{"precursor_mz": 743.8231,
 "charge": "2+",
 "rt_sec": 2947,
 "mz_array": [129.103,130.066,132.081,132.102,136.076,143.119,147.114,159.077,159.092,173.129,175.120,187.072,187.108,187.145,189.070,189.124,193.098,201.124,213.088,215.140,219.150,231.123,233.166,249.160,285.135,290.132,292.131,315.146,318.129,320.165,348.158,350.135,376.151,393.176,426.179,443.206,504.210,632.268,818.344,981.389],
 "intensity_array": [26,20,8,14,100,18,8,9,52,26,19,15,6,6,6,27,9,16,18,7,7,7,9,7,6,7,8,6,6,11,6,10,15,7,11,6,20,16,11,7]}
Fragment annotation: {"y1": 132.102, "Imm-Y": 136.076, "a2": 159.077, "Imm-W": 159.092, "b2": 187.072, "int. MG": 189.070, "y2": 189.124, "int. PD": 213.088, "int. WM-CO": 290.132, "int. YQ": 292.131, "int. QW": 315.146, "int. WM": 318.129, "y3": 320.165, "b3": 350.135, "int. YPD": 376.151, "int. QQW": 443.206, "int. PDYQ": 504.210, "int. PDYQQ": 632.268}
Putative IDs:
  GEYPDYQQWMGL (confidence 99%)
Modifications: none
Monoisotopic mass: 1485.6235 Da
Intensity explained: 58%
Cleavages seen: 5 of 11
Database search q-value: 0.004
Observed mass: 1485.632 Da
Peptide ends: one end was not made by the enzyme

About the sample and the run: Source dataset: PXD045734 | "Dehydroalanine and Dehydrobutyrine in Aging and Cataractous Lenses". The sample material stems from Homo sapiens. Sample conditions: material: lens fiber cells; extract: urea-insoluble fraction; lens region: inner nucleus. The proteins had been digested by trypsin. Measured on Q Exactive (HCD).